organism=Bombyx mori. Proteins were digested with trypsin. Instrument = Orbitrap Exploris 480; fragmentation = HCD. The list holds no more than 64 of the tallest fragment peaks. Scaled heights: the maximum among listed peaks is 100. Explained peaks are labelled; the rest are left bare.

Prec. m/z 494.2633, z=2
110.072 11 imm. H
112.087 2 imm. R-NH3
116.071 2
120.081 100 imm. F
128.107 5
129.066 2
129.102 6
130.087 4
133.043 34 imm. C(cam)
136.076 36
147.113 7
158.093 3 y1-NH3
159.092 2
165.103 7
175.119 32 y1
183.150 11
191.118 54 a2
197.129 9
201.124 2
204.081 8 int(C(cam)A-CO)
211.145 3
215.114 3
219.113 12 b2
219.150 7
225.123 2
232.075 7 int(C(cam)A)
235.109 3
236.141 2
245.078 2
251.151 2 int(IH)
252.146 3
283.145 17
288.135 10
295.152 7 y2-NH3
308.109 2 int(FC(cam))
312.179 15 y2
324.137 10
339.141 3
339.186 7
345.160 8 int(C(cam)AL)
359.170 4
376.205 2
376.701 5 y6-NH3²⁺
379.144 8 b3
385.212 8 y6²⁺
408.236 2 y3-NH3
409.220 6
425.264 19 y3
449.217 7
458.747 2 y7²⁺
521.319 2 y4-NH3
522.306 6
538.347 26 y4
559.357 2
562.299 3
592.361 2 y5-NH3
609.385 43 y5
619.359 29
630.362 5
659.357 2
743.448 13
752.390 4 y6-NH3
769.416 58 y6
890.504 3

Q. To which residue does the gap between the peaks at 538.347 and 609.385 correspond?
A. The gap equals 71.038 and corresponds to alanine (A), which has a residue mass of 71.037.

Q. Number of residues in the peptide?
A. Peptide length = 8 residues.

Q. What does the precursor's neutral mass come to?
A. 986.512 Da, which is the difference m/z − 1.00728 multiplied by 2.

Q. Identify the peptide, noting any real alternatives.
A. AFC(cam)ALIHR (99%)